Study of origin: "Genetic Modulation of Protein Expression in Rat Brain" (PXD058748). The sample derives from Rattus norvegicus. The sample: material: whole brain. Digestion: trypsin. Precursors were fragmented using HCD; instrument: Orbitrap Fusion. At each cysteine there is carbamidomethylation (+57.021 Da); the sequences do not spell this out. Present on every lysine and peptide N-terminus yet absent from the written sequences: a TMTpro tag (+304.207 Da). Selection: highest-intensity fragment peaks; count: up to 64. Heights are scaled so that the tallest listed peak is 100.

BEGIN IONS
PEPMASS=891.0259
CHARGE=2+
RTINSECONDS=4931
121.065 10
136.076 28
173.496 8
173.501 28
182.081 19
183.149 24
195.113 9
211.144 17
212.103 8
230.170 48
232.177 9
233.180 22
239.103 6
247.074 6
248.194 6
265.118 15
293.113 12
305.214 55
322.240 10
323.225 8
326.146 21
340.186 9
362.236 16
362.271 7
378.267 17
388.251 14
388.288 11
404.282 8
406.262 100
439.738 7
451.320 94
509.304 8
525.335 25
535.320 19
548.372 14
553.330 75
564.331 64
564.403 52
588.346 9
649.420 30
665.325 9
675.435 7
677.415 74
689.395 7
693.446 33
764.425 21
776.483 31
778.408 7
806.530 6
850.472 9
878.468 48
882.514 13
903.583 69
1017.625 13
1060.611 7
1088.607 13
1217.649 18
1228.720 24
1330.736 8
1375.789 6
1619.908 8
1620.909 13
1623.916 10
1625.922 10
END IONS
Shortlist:
#1 TFPNNPLELK	very strong, 99%
Modified residues: only the fixed ones
Molecular formula: C70[13C]14H135N15[15N]4O22
Monoisotopic mass: 1780.0380 Da
Precursor mass error: -0.4 ppm
Bond coverage: 8 of 9
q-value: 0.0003
From protein: Dystonin (Dst, A0A8I5ZQD4)
Organism: Rattus norvegicus
Observed mass: 1780.037 Da
Order not shown by the fragments: P3-N4
Interpreted peaks: int(PL-CO) = 183.149, int(PL) = 211.144, int(PN) = 212.103, tag ion = 305.214, int(PNN) = 326.146, int(PLE) = 340.186, a1 = 378.267, b1 = 406.262, y1 = 451.320, a2 = 525.335, b2-H2O = 535.320, b2 = 553.330, y2 = 564.403, int(PNNPLE) = 665.325, y3-H2O = 675.435, y3 = 693.446, b4 = 764.425, y4 = 806.530, a5 = 850.472, b5 = 878.468, precursor-NH3 2+ = 882.514, y5 = 903.583, y6 = 1017.625, a7 = 1060.611, b7 = 1088.607, b8 = 1217.649, y8 = 1228.720, b9 = 1330.736, y9 = 1375.789